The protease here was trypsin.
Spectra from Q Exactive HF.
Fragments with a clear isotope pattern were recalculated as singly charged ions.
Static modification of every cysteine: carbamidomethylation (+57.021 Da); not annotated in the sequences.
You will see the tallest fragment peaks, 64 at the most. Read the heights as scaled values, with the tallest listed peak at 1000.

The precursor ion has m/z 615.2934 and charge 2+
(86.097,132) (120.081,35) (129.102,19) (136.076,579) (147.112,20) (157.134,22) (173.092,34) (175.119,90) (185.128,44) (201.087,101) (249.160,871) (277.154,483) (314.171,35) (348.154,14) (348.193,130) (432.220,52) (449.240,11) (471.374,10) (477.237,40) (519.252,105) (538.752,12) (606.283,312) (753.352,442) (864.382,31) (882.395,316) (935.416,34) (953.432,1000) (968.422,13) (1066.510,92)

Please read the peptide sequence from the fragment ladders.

The precursor sits at m/z 615.2934 with charge 2+, so the neutral mass is 1228.572 Da.

Reading the y ions from the C-terminus, with water plus a proton (19.018) as the start:
y1 175.119: +156.101 = R
y 432.220: +257.101 = a gap (could be A + W, or C(+57.02) + P, or E + Q, in either order)
y 519.252: +87.032 = S
y 606.283: +87.031 = S
y 753.352: +147.069 = F
y 882.395: +129.043 = E
y 953.432: +71.037 = A
y 1066.510: +113.078 = L/I
Delta (MH+ - last y): 163.07 = Y

Beginning at a proton (1.007), read the b ions from the N-terminus:
b2 277.154: +276.147 = a gap (could be L/I + Y, in either order)
b3 348.193: +71.039 = A
b4 477.237: +129.044 = E

So far the sequence reads YLAEFSS(257.101 Da)R, with masses in place of the unread parts. L is written for L/I.

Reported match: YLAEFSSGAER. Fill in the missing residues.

257.101: GAE, 257.101 by calculation
The peptide's calculated mass is 1228.572 Da.

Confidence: near certain
Assigned peaks:
953.43,y(9)
249.16,a(2)
136.08,immonium Y
277.15,b(2)
753.35,y(7)
882.40,y(8)
606.28,y(6)
86.10,immonium L/I
348.19,b(3)
519.25,y(5)
201.09,internal AE
1066.51,y(10)
175.12,y(1)
432.22,y(4)
185.13,internal LA
477.24,b(4)
120.08,immonium F
314.17,internal LAE
173.09,internal AE-CO
935.42,y(9)-H2O
864.38,y(8)-H2O
157.13,internal LA-CO
348.15,internal AEF
449.24,a(4)